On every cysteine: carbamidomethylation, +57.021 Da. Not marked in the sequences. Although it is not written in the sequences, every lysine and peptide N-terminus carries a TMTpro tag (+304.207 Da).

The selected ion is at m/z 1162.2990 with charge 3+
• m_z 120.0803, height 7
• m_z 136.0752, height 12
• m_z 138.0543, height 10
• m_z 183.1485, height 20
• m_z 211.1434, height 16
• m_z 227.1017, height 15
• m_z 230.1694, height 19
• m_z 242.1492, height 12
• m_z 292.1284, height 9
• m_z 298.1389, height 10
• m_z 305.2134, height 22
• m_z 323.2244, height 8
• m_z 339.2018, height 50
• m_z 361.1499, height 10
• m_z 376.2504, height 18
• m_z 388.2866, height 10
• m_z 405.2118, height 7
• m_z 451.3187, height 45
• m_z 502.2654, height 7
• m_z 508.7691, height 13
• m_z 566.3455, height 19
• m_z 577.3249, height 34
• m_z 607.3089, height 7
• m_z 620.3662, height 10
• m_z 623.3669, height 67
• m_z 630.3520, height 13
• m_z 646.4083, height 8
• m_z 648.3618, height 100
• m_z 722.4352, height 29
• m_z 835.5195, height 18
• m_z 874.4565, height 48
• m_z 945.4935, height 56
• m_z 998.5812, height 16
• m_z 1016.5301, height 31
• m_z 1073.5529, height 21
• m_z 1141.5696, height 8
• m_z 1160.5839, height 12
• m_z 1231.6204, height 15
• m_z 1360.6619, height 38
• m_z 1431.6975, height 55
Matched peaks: {"y1 +K": 451.3187, "y2 +D": 566.3455, "y3 +G": 623.3669, "y4 +V": 722.4352, "y5 +L": 835.5195, "y6 +Y": 998.5812, "y8^2 +LQ": 620.3662, "b1 +A": 376.2504, "b4 +GGS": 577.3249, "b5 +A": 648.3618, "b7 +PE": 874.4565, "b8 +A": 945.4935, "b9 +A": 1016.5301, "b10 +G": 1073.5529, "b11 +S": 1160.5839, "b12 +A": 1231.6204, "b13 +E": 1360.6619, "b14 +A": 1431.6975, "b5-18": 630.3520, "int PL-28": 183.1485, "int PL": 211.1434, "int PE": 227.1017, "int LQ": 242.1492, "int QY": 292.1284, "int APE": 298.1389, "int PLQ": 339.2018, "int LQY": 405.2118, "int PLQY": 502.2654, "Y immonium": 136.0752, "intact tag": 305.2134}
Top hit: AGGSAPEAAGSAEAPLQYSLLLQYLVGDK (prob. 99%)
Elemental formula: C144[13C]14H252N34[15N]4O49; Calculated mass: 3483.8746 Da; Precursor error: +0.2 ppm; Protein match: Mitochondrial import inner membrane translocase subunit Tim22 (Timm22, Q9CQ85); Species: Mus musculus; Observed mass: 3483.875 Da; Stretches of unproven order: G2-S4, P6-E7, P15-L21, L22-Q23

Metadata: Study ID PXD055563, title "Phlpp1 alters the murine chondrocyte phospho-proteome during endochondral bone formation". Origin (species): Mus musculus. Sample conditions: material: chondrocytes; extract: total protein (unenriched); fraction: 12. Cleavage enzyme: trypsin. What were the spectra measured on? Orbitrap Fusion Lumos.